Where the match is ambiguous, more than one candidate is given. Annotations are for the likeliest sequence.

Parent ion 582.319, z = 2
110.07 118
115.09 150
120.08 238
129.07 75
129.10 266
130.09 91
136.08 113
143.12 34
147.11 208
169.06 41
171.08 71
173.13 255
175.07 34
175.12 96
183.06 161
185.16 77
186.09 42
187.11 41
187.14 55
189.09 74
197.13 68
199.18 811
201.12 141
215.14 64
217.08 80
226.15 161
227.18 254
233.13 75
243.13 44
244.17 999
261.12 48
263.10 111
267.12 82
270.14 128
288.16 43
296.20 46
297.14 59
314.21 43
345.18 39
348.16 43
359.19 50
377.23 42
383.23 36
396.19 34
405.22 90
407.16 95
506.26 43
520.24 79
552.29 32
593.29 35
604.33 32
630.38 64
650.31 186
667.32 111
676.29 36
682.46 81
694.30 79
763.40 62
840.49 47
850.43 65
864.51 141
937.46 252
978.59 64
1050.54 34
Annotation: [(244.17, "y2"), (199.18, "a2"), (129.10, "y1-H2O"), (173.13, "LS-CO internal"), (227.18, "b2"), (937.46, "y9"), (120.08, "immonium F"), (147.11, "y1"), (650.31, "y6"), (226.15, "y2-H2O"), (201.12, "LS internal"), (270.14, "LSS-H2O internal"), (263.10, "FD internal"), (407.16, "GSFD internal"), (130.09, "y1-NH3"), (850.43, "y8"), (763.40, "y7"), (359.19, "y3"), (296.20, "b3-H2O"), (506.26, "y4"), (314.21, "b3"), (288.16, "LSS internal"), (345.18, "SSLG internal"), (383.23, "b4-H2O"), (593.29, "y5"), (1050.54, "y10"), (175.07, "SS internal")]
Sequence: LLSSLGSFDPK - high, 99%
Modifications: none
Calculated monoisotopic mass: 1162.6234 Da
Explained intensity: 64%
Cleavages seen: 10 of 10
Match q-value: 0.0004
Observed mass: 1162.623 Da

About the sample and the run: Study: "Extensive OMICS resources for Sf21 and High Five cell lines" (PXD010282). The study covers Spodoptera frugiperda and Trichoplusia ni. The sample: strain: Sf21; material: cells; extract: tryptic peptides, high pH reversed-phase prefractionated; method: MaxQuant Andromeda peak list, HCD FTMS. Protein cleavage by trypsin. Fragments with a clear isotope pattern were recalculated as singly charged ions.